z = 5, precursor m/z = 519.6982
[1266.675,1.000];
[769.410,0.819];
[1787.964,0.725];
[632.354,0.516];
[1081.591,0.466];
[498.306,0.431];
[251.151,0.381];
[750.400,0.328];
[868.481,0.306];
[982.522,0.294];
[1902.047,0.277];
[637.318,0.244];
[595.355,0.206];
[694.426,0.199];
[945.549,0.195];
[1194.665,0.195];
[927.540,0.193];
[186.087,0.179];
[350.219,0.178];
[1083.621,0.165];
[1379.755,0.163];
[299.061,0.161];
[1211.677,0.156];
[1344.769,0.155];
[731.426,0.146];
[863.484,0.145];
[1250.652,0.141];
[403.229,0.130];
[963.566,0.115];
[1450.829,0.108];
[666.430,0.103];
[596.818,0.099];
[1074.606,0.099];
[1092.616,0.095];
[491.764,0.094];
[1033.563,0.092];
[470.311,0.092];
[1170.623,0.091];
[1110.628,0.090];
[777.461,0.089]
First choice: LREVPVLSTLFRSEVHVVSTPTK 0.90
PTMs: none
Chemical formula: C117H196N32O34
Monoisotopic mass: 2593.4592 Da
Error: -1.8 ppm
Intensity explained: 28%
Protein: Vitellogenin (NEMVEDRAFT_v1g205229, A7S177)
Location: 1092-1114
Species: Nematostella vectensis
Measured neutral mass: 2593.455 Da
Order not shown by the fragments: L1-V4, S8-V15, V18-K23
Fragment annotation: [(470.311, "a4"), (498.306, "b4"), (595.355, "b5"), (632.354, "y6"), (666.430, "a6"), (694.426, "b6"), (731.426, "y7"), (868.481, "y8"), (1787.964, "y16")]

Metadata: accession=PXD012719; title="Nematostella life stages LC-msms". Derived from Nematostella vectensis. enzyme=trypsin. The measurements were made on Q Exactive. The peak lists were processed by MaxQuant, which moves fragments of known charge to their 1+ m/z.